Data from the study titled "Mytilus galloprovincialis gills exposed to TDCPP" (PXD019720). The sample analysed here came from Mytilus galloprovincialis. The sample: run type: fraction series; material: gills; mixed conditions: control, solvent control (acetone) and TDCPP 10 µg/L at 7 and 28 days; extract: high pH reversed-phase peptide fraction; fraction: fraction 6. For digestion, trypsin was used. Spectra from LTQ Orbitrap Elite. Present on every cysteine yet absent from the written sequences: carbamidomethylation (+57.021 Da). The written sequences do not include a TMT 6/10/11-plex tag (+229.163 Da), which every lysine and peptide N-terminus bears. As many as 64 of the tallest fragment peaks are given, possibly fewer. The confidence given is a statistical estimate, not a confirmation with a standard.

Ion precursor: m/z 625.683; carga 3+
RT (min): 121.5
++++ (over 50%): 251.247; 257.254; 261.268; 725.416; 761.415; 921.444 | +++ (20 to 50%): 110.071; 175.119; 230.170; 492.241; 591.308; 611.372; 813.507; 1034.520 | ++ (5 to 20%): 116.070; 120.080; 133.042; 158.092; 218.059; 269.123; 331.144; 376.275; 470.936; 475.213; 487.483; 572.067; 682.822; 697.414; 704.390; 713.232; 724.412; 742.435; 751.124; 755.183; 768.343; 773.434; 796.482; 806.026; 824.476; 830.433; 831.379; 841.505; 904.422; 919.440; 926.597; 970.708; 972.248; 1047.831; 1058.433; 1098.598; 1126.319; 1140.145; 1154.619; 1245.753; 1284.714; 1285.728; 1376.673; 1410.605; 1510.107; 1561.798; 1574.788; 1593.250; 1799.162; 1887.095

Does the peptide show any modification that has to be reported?
Nope.

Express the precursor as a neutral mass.
The expression (m/z − 1.00728) × 3 evaluates to 1874.027 Da.

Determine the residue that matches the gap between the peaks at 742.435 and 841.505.
For a gap of 99.070, the match is valine (V), with residue mass 99.068.

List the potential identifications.
LRENVLCGLVSTER
How sure: 0.99

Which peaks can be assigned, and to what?
133.042 → C(cam) immonium
158.092 → y1-NH3
175.119 → y1
218.059 → internal-CG
230.170 → whole tag
331.144 → internal-LCG
475.213 → y4-NH3
492.241 → y4
591.308 → y5
611.372 → b3-NH3
704.390 → y6
725.416 → b4-NH3
742.435 → b4
761.415 → y7
813.507 → a5
824.476 → b5-NH3
841.505 → b5
904.422 → y8-NH3
921.444 → y8
1034.520 → y9
1154.619 → b8-NH3
1284.714 → b9
1285.728 → b9 iso1
1376.673 → y12

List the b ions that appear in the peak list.
b4, b5 and b9.